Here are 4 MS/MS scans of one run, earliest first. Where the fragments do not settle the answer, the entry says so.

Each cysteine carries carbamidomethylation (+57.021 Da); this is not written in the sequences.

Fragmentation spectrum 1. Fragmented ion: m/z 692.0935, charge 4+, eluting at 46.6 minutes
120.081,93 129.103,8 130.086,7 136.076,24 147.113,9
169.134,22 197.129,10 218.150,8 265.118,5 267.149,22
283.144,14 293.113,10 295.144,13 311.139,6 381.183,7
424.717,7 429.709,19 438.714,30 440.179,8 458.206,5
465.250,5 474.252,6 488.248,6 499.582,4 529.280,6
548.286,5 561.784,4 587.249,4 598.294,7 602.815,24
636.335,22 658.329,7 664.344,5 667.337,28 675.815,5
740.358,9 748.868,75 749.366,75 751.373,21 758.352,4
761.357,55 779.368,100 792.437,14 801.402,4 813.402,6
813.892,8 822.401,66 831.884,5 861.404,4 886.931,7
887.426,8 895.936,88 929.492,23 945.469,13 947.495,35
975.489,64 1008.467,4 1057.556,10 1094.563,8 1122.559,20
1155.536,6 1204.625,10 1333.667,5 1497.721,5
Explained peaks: immonium F = 120.08, y_1-H2O = 129.10, y_1-NH3 = 130.09, immonium Y = 136.08, y_1 = 147.11, PV-CO internal = 169.13, PV internal = 197.13, y_2 = 218.15, YE-CO internal = 265.12, FF-CO internal = 267.15, FY-CO internal = 283.14, YE internal = 293.11, FF internal = 295.14, FY internal = 311.14, b_7-H2O++ = 381.18, b_8-H2O++ = 429.71, b_8++ = 438.71, FYE internal = 440.18, FFY internal = 458.21, y_8++ = 465.25, b_9++ = 488.25, y_12+++ = 499.58, y_9++ = 529.28, b_4 = 548.29, b_10++ = 561.78, FFYE internal = 587.25, y_10++ = 602.82, y_6 = 636.34, y_11-H2O++ = 658.33, y_11++ = 667.34, y_12-NH3++ = 740.36, y_12++ = 748.87, y_12++ M+1 = 749.37, a_7 = 751.37, b_7-H2O = 761.36, b_7 = 779.37, y_7 = 792.44, y_13-H2O++ = 813.40, y_13-NH3++ = 813.89, y_13++ = 822.40, y_14-H2O++ = 886.93, y_14-NH3++ = 887.43, y_14++ = 895.94, y_8 = 929.49, y_15++ = 945.47, a_9 = 947.50, b_9 = 975.49, y_9 = 1057.56, a_10 = 1094.56, b_10 = 1122.56, y_10 = 1204.63, y_11 = 1333.67
Peptide matches:
1. YLRDSGSPVFFYEFQHRPSSFAK [99%]
Species: Homo sapiens

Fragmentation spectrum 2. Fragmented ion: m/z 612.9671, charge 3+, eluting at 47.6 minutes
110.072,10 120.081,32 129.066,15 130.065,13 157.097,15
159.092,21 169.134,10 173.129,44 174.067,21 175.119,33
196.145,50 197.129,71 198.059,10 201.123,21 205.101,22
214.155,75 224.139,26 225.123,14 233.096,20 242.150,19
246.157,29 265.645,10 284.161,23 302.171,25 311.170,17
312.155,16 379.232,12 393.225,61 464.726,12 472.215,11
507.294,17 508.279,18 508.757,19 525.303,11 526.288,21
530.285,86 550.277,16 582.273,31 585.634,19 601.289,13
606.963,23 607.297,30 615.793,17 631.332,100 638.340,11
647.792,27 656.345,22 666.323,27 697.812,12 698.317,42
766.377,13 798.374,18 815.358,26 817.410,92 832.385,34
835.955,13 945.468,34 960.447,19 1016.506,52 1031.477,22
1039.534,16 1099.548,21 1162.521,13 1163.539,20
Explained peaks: immonium H = 110.07, immonium F = 120.08, immonium W = 159.09, LS-CO internal = 173.13, y_1 = 175.12, LS internal = 201.12, TM-CO internal = 205.10, a_2 = 214.16, b_2-H2O = 224.14, b_2-NH3 = 225.12, TM internal = 233.10, b_2 = 242.15, y_2 = 246.16, y_4++ = 265.65, SLT-H2O internal = 284.16, SLT internal = 302.17, b_3-H2O = 311.17, b_3-NH3 = 312.16, y_3 = 393.23, y_7-NH3++ = 464.73, y_8++ = 508.76, b_5-H2O = 525.30, b_5-NH3 = 526.29, y_4 = 530.29, y_9-CH4SO++ = 550.28, y_9++ = 582.27, parent-H2O+++ = 606.96, parent-NH3+++ = 607.30, y_10-CH4SO++ = 615.79, y_5 = 631.33, y_10++ = 647.79, b_6-H2O = 656.35, y_11-CH4SO++ = 666.32, y_11++ = 698.32, y_13-CH4SO++ = 766.38, y_13++ = 798.37, y_6 = 817.41, y_7 = 945.47, y_8 = 1016.51, y_9-CH4SO = 1099.55, y_9 = 1163.54
Peptide matches:
1. QLSLTMM(+15.99)AQWTHFAR [99%]
Species: Homo sapiens

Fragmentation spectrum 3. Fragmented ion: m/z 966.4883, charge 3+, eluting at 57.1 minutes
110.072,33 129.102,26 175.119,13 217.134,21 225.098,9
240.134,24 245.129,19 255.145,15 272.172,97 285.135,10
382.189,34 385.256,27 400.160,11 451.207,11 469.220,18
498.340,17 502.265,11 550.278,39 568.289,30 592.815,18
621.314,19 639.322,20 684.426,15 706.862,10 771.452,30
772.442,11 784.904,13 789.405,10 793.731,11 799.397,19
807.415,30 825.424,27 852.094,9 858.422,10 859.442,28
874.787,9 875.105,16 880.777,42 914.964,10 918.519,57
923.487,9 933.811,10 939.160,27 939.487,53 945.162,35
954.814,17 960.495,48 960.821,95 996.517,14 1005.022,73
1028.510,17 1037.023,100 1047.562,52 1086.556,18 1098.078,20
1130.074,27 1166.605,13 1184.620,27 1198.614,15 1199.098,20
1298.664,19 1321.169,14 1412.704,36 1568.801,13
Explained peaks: immonium H = 110.07, y_1 = 175.12, PF-CO internal = 217.13, HS internal = 225.10, b_2-H2O = 240.13, PF internal = 245.13, y_2-NH3 = 255.15, y_2 = 272.17, FH internal = 285.14, PFH internal = 382.19, y_3 = 385.26, PFHS internal = 469.22, y_4 = 498.34, b_4 = 502.27, PFHSV internal = 568.29, y_9++ = 592.82, b_5-H2O = 621.31, b_5 = 639.32, y_5 = 684.43, y_11++ = 706.86, y_6 = 771.45, y_13++ = 784.90, b_7-H2O = 807.42, b_7 = 825.42, y_14++ = 858.42, y_22+++ = 880.78, y_15++ = 914.96, y_7 = 918.52, parent-CH4SO+++ = 945.16, parent-H2O+++ = 960.50, parent-NH3+++ = 960.82, y_17-CH4SO++ = 1005.02, y_17-NH3++ = 1028.51, y_17++ = 1037.02, y_8 = 1047.56, y_18++ = 1086.56, y_19-CH4SO++ = 1098.08, y_19++ = 1130.07, y_9-H2O = 1166.61, y_9 = 1184.62, y_10 = 1298.66, y_11 = 1412.70, y_13 = 1568.80
Peptide matches:
1. EKPFHSVPFLM(+15.99)GVNNHEFSWLIPR [99%]
Species: Homo sapiens

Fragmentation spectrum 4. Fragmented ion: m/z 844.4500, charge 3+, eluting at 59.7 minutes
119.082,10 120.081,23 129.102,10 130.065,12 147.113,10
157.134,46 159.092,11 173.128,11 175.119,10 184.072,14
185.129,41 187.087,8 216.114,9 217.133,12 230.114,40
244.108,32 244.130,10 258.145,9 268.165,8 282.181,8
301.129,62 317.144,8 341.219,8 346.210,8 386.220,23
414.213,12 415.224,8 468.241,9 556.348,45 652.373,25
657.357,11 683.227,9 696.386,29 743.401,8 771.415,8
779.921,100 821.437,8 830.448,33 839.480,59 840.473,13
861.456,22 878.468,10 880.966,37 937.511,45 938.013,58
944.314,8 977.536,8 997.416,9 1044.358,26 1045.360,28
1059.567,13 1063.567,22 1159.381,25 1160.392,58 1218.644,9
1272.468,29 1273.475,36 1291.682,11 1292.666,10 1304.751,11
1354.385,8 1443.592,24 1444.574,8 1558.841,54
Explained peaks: y_1-H2O = 129.10, y_1 = 147.11, a_2 = 157.13, immonium W = 159.09, b_2 = 185.13, TQ internal = 230.11, SGV internal = 244.13, y_2-NH3 = 258.15, b_3-H2O = 268.17, PLA internal = 282.18, TQS internal = 317.14, y_3 = 346.21, y_5 = 556.35, b_7 = 657.36, y_14-NH3++ = 771.42, y_14++ = 779.92, y_15-H2O++ = 821.44, y_15++ = 830.45, y_7 = 839.48, y_16++ = 880.97, y_17++ = 937.51, y_17++ M+1 = 938.01, y_9 = 1063.57, y_11 = 1291.68, y_14 = 1558.84
Peptide matches:
1. AITQSGVITTPGIIDSHPWPLAQK isolated at M+1 [55%]
2. AITQ(+0.98)SGVITTPGIIDSHPWPLAQK [35%]
Species: Homo sapiens

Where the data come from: Material from Homo sapiens was analysed. Cleavage enzyme: trypsin. Fragmented by HCD.